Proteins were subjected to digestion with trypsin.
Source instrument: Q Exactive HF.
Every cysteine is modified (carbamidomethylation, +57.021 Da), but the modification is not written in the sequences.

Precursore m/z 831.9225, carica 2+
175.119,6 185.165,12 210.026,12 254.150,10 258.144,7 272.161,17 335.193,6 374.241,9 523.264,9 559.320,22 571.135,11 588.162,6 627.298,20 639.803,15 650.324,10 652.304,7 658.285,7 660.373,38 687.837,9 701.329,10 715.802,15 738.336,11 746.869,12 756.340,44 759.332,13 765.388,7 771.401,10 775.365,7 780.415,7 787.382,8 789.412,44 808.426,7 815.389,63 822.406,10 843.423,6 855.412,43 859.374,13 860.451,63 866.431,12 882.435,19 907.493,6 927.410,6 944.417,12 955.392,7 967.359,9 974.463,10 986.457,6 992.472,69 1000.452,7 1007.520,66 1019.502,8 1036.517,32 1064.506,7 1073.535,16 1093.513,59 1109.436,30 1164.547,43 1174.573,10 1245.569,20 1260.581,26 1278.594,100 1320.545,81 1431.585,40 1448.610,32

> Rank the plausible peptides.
{"GITINATHVEYETSK": "very strong"}

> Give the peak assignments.
335.193	y3 +TSK
627.298	y5 +YE
756.340	y6 +E
855.412	y7 +V
992.472	y8 +H
1093.513	y9 +T
1164.547	y10 +A
1278.594	y11 +N
639.803	y11^2+
746.869	y13^2+ +TI
272.161	b3 +GIT
808.426	b8
907.493	b9 +V
738.336	y6-H2O
974.463	y8-H2O
1260.581	y11-H2O
687.837	y12-NH3^2+
254.150	b3-H2O
1019.502	b10-NH3

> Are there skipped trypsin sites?
Zero missed sites.